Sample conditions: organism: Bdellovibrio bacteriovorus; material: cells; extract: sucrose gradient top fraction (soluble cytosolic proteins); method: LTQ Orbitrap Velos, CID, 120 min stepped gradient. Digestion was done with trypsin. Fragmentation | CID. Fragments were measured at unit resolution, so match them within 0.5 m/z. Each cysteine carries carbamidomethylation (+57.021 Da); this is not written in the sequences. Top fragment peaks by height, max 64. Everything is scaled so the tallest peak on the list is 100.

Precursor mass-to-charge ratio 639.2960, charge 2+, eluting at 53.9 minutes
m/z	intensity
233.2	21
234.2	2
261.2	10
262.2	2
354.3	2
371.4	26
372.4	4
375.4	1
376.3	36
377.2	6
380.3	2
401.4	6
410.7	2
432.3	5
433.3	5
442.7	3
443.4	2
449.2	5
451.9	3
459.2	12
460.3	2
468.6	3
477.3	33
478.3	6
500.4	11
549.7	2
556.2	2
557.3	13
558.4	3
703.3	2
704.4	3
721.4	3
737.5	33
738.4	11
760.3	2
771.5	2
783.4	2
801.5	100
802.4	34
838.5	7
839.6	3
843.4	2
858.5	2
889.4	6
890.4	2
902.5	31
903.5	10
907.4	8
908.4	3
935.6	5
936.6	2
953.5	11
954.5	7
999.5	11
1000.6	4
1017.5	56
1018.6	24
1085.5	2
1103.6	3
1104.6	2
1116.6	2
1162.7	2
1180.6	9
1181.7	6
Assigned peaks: 371.4 y3 +PVR; 500.4 y4 +E; 557.3 y5 +G; 704.4 y6 +M(ox); 801.5 y7 +P; 401.4 y7(2+); 902.5 y8 +T; 451.9 y8(2+); 1017.5 y9 +D; 1180.6 y10 +Y; 261.2 b2 +PY; 376.3 b3 +D; 477.3 b4 +T; 721.4 b6 +PM(ox); 907.4 b8 +GE; 1103.6 b10 +PV; 783.4 y7-H2O; 999.5 y9-H2O; 459.2 b4-H2O; 703.3 b6-H2O; 760.3 b7-H2O; 889.4 b8-H2O; 1085.5 b10-H2O; 233.2 a2; 449.2 a4; 372.4 y3+i; 377.2 b3+i; 460.3 b4-H2O+i; 478.3 b4+i; 558.4 y5+i; 802.4 y7+i; 903.5 y8+i; 908.4 b8+i; 1018.6 y9+i; 1104.6 b10+i; 1181.7 y10+i
Interpretation: PYDTPM(ox)GEPVR (99%)
PTMs: oxidation on M6; Molecular formula: C55H84N14O19S; Calculated mass: 1276.5758 Da; Mass error: +1.3 ppm; Explained intensity: 80%; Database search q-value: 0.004; Organism: Bdellovibrio bacteriovorus; Observed mass: 1276.577 Da; Order taken from the database: P9-V10